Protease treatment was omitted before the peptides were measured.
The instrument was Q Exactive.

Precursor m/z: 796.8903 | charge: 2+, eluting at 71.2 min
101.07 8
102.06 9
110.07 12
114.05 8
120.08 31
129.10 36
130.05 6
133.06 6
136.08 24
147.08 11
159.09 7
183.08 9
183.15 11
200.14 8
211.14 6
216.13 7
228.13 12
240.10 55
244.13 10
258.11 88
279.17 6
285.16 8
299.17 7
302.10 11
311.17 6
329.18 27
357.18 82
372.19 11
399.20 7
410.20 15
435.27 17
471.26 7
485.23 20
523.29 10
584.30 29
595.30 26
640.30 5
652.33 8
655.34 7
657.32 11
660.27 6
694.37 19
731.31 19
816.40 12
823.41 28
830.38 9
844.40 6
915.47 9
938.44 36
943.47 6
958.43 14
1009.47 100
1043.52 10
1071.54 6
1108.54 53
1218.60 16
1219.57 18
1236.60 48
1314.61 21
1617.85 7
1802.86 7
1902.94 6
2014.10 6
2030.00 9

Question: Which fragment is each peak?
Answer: [(279.17, "y2 +IF"), (435.27, "y3 +R"), (595.30, "y4 +C(+57.02)"), (694.37, "y5 +V"), (823.41, "y6 +E"), (938.44, "y7 +D"), (1009.47, "y8 +A"), (1108.54, "y9 +V"), (1236.60, "y10 +Q"), (114.05, "b1 +(+42.01)-A"), (258.11, "b3 +SG"), (357.18, "b4 +V"), (485.23, "b5 +Q"), (584.30, "b6 +V"), (655.34, "b7 +A"), (1314.61, "b12"), (1218.60, "y10-H2O"), (1219.57, "y10-NH3"), (183.08, "b2-H2O"), (240.10, "b3-H2O"), (329.18, "a4"), (200.14, "internal-VQ-CO"), (228.13, "internal-VQ"), (244.13, "internal-SGV"), (285.16, "internal-GVQ"), (299.17, "internal-QVA"), (372.19, "internal-SGVQ"), (102.06, "imm(E)"), (120.08, "imm(F)")]

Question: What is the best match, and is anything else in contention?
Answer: (+42.01)-ASGVQVADEVC(+57.02)RIF
Est. probability: 99%

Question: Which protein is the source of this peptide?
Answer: Destrin (Dstn, Q9R0P5), residues 2 to 15.

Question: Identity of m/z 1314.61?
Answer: It is b12 at m/z 1314.61: the first 12 residues (ASGVQVADEVCR), charge 1+.